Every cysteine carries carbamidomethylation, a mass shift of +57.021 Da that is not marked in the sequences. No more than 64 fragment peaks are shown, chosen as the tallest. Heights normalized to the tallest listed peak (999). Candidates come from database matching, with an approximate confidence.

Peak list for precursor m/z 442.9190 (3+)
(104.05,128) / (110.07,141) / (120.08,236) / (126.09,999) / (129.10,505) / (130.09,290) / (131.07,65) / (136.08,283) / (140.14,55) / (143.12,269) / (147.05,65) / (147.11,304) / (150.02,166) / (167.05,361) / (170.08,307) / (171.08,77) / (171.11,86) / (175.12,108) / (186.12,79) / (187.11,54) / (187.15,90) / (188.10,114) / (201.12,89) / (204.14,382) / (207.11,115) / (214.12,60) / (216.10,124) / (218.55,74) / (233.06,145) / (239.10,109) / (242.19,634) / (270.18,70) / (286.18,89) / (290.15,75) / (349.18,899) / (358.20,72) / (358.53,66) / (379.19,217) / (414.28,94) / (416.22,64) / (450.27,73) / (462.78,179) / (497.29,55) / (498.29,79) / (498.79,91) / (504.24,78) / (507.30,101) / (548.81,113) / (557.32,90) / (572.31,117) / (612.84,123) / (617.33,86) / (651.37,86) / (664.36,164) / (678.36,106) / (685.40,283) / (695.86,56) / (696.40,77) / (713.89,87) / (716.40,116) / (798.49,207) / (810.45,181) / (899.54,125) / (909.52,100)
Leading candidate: K(mal)VNTLIRPDGK, probability 99%
Chemical formula: C57H99N17O19
Matched intensity: 26%
Cleavages seen: 8 of 10
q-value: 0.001
Assignments: 129.10 -> y1-H2O | 130.09 -> y1-NH3 | 147.11 -> y1 | 186.12 -> y2-H2O | 187.11 -> a1 | 204.14 -> y2 | 286.18 -> a2 | 416.22 -> y4 | 450.27 -> y8++ | 498.29 -> y9-H2O++ | 498.79 -> y9-NH3++ | 507.30 -> y9++ | 572.31 -> y5 | 685.40 -> y6 | 798.49 -> y7 | 899.54 -> y8

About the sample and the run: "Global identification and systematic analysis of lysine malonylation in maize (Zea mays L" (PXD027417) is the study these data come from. The specimen is from Zea mays. The sample: strain: Qingnong-11; material: young leaves; time: four-leaf stage; setting: greenhouse, 25 °C; extract: anti-malonyllysine antibody enrichment of tryptic peptides. Peptides were produced with trypsin as the protease. Acquisition details: instrument Q Exactive Plus, fragmentation HCD.